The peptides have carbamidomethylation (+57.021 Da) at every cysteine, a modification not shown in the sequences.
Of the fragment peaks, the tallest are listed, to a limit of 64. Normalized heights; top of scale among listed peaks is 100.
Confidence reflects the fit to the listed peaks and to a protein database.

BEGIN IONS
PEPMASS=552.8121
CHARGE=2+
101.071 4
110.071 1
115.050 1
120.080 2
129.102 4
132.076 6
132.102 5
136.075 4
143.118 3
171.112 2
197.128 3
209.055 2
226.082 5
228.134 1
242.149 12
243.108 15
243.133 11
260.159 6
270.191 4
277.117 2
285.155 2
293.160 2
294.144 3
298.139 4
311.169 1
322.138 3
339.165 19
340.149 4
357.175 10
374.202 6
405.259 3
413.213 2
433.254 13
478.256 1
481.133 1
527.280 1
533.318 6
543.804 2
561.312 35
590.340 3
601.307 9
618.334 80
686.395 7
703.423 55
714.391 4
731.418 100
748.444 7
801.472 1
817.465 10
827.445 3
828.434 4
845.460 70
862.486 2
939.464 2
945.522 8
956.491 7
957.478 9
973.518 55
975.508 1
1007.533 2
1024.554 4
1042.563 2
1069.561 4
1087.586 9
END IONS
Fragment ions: immonium Q 101.07 | y1 132.10 | immonium Y 136.08 | internal-GI-CO 143.12 | internal-GI 171.11 | internal-IN 228.13 | y2-H2O 242.15 | internal-NQ 243.11 | y2-NH3 243.13 | y2 260.16 | b2 270.19 | internal-GIN 285.16 | y3-NH3 357.18 | y3 374.20 | a3 405.26 | internal-QGIN 413.21 | b3 433.25 | b8-H2O++ 478.26 | y5-NH3 527.28 | a4 533.32 | prec-H2O++ 543.80 | b4 561.31 | a5 590.34 | b5-NH3 601.31 | b5 618.33 | a6 703.42 | b6-NH3 714.39 | b6 731.42 | a7 817.47 | b7-H2O 827.45 | b7-NH3 828.43 | b7 845.46 | a8 945.52 | b8-NH3 956.49 | b8 973.52
Candidate: RLYQGINQL, very high, 99%
PTMs: none
Theoretical neutral mass: 1103.6087 Da
Error: +0.8 ppm
Share of listed intensity explained: 83%
Cleavages seen: 7 of 8
Source protein: DNA mismatch repair protein Msh2 (MSH2, P43246)
Observed mass: 1103.610 Da

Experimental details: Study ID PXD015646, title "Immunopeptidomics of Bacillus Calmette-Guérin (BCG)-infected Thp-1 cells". Experimental condition: organism: Homo sapiens infected with Mycobacterium bovis BCG; strain: THP-1; material: macrophage-like cells (PMA-differentiated); treatment: infection with BCG-GFP; extract: HLA class I-bound peptides (W6/32 immunoprecipitation); fraction: pooled odd HPLC fractions. Which protease was used? None; the peptides were measured undigested. The peptides were measured on Orbitrap Fusion Lumos.